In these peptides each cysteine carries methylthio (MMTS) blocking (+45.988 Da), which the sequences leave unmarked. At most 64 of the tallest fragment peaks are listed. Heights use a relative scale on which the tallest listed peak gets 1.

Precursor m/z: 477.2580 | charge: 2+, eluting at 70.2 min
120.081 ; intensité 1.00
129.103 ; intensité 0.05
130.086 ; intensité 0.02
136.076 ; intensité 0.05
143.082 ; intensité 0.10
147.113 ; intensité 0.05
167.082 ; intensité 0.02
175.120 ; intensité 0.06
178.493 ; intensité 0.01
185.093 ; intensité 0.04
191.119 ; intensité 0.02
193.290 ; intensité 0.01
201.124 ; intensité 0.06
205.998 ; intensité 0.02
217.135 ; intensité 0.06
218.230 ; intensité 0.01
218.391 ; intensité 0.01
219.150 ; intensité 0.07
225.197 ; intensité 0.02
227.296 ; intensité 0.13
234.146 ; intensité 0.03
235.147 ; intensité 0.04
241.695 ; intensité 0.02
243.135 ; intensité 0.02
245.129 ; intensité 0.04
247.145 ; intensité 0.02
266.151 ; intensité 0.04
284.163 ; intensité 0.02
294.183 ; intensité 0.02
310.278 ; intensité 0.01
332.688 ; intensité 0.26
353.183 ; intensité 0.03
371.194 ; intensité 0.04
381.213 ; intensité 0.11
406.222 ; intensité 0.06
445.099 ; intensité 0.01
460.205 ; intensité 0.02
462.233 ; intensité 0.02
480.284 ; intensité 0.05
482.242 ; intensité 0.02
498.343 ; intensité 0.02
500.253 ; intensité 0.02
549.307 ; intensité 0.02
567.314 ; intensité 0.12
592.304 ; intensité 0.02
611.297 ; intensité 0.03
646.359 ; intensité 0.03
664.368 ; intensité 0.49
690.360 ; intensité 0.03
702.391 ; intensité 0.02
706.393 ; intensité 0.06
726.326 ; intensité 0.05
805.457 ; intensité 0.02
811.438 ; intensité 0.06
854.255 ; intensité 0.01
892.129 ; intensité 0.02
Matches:
  AAFPSVSFK: very strong, 99%
Modifications: none | Chemical formula: C46H68N10O12 | Share of listed intensity explained: 71% | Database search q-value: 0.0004 | Order not fixed by the main ion series: none
What each peak is: 120.081 -> Imm-F | 129.103 -> y1-H2O | 130.086 -> y1-NH3 | 143.082 -> b2 | 147.113 -> y1 | 167.082 -> int PS-H2O | 185.093 -> int PS | 217.135 -> int FP-CO | 245.129 -> int FP | 284.163 -> y5++ | 294.183 -> y2 | 332.688 -> y6++ | 371.194 -> int PSVS | 381.213 -> y3 | 406.222 -> y7++ | 480.284 -> y4 | 549.307 -> y5-H2O | 567.314 -> y5 | 646.359 -> y6-H2O | 664.368 -> y6 | 811.438 -> y7

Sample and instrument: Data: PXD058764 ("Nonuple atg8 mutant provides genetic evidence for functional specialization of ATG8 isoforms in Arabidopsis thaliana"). Origin (species): Arabidopsis thaliana. The sample: strain: Col-0; material: seedlings, 7-day-old; extract: streptavidin pull-down of biotinylated proteins, on-bead trypsin digest. Protein digestion was performed with trypsin. Note that the data were acquired on Orbitrap Exploris 480 with HCD fragmentation.